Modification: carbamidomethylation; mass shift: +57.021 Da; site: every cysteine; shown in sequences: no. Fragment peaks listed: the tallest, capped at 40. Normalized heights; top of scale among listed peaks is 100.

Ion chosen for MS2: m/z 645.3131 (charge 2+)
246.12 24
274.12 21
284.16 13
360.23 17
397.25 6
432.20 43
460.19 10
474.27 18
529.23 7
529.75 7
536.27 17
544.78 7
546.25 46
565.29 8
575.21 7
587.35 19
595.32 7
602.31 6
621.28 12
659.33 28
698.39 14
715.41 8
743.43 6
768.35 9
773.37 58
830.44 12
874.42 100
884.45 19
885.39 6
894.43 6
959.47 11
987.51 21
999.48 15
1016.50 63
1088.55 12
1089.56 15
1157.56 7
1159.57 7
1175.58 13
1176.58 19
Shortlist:
1. SWGEDQLNKVN: 0.99
Mods: none; Calculated monoisotopic mass: 1288.6048 Da; Mass error: +5.3 ppm; Explained intensity: 34%; Bonds covered: 9 of 10; Specificity: one end was not made by the enzyme; Order taken from the database: S1-W2
Matched peaks:
* 360.23 = y3 +KVN
* 474.27 = y4 +N
* 587.35 = y5 +L
* 715.41 = y6 +Q
* 830.44 = y7 +D
* 959.47 = y8 +E
* 1016.50 = y9 +G
* 274.12 = b2 +SW
* 460.19 = b4 +GE
* 575.21 = b5 +D
* 529.75 = b9 2+
* 1157.56 = b10 +V
* 698.39 = y6-NH3
* 999.48 = y9-NH3
* 246.12 = a2

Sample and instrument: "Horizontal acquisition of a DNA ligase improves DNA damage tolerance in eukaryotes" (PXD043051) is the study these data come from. The sample was prepared from Adineta vaga. Recorded for this sample: material: whole animal soluble protein extract. The protease used was trypsin. Mass spectrometer: timsTOF Pro.